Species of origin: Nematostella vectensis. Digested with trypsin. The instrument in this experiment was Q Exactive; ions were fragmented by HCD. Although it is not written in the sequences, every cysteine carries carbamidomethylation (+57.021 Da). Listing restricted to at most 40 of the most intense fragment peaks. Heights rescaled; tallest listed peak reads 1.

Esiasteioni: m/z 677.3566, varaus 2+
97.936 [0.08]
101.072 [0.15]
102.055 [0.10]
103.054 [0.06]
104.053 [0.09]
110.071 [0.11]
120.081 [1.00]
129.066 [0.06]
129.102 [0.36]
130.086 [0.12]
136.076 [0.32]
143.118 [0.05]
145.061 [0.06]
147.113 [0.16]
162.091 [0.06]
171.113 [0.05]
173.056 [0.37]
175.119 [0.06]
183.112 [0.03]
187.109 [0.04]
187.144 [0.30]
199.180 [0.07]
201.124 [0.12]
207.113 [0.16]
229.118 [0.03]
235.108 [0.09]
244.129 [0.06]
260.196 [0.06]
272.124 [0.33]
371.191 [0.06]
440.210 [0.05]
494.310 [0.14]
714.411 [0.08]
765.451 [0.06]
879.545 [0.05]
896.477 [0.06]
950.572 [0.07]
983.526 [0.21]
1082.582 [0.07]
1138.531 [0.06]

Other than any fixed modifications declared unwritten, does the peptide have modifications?
Yes, record carbamylation on the N-terminus.

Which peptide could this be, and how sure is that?
(carb)-EVVSMYQTLIK
Match confidence: 90%

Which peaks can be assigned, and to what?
{"101.07": "immonium Q", "102.06": "immonium E", "104.05": "immonium M", "129.10": "y1-H2O", "130.09": "y1-NH3", "136.08": "immonium Y", "145.06": "a1", "147.11": "y1", "173.06": "b1", "244.13": "a2", "260.20": "y2", "272.12": "b2", "371.19": "b3", "440.21": "b4-H2O", "765.45": "y6", "983.53": "y8", "1082.58": "y9"}

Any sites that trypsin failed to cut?
None.

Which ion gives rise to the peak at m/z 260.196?
The signal at m/z 260.196 is annotated y2: the last 2 residues (IK), charge 1+.

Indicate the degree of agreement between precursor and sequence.
The calculated value is m/z 677.3578, and the resulting error is -1.7 ppm.